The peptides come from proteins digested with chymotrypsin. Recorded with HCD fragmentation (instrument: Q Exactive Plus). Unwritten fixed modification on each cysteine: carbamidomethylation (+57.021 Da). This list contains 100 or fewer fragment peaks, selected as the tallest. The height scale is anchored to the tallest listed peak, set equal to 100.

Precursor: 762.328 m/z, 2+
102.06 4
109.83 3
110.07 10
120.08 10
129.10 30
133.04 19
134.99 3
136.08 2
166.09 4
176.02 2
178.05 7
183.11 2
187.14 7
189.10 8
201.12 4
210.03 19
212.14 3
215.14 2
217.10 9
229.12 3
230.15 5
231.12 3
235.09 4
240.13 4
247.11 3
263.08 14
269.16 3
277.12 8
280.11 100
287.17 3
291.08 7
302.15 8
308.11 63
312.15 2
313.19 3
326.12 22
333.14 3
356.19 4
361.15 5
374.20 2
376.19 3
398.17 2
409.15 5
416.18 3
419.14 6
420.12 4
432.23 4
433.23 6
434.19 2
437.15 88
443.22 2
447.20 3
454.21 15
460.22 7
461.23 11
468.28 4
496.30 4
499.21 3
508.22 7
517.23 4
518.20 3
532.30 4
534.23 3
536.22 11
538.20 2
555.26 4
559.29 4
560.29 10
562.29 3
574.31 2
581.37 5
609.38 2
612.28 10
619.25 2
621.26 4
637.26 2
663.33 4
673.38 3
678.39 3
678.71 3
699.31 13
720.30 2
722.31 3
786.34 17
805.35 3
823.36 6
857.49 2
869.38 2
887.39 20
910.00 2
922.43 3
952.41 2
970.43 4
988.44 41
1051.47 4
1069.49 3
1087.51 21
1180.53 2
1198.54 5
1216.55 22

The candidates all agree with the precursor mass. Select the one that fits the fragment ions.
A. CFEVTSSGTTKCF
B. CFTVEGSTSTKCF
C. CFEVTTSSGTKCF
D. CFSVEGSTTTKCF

Pick C, CFEVTTSSGTKCF.

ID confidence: 99%
Interpreted peaks: [(102.06, "E immonium"), (120.08, "F immonium"), (133.04, "a1"), (166.09, "y1"), (183.11, "VT-H2O internal"), (201.12, "VT internal"), (212.14, "TK-H2O internal"), (229.12, "EV internal"), (230.15, "TK internal"), (269.16, "GTK-H2O internal"), (277.12, "FE internal"), (280.11, "a2"), (287.17, "GTK internal"), (308.11, "b2"), (326.12, "y2"), (333.14, "TSSG internal"), (374.20, "SGTK internal"), (376.19, "FEV internal"), (409.15, "a3"), (419.14, "b3-H2O"), (437.15, "b3"), (447.20, "GTKC internal"), (454.21, "y3"), (508.22, "a4"), (518.20, "b4-H2O"), (536.22, "b4"), (555.26, "y4"), (612.28, "y5"), (619.25, "b5-H2O"), (637.26, "b5"), (699.31, "y6"), (720.30, "b6-H2O"), (786.34, "y7"), (869.38, "y8-H2O"), (887.39, "y8"), (970.43, "y9-H2O"), (988.44, "y9"), (1069.49, "y10-H2O"), (1087.51, "y10"), (1180.53, "b11-H2O"), (1198.54, "b11"), (1216.55, "y11")]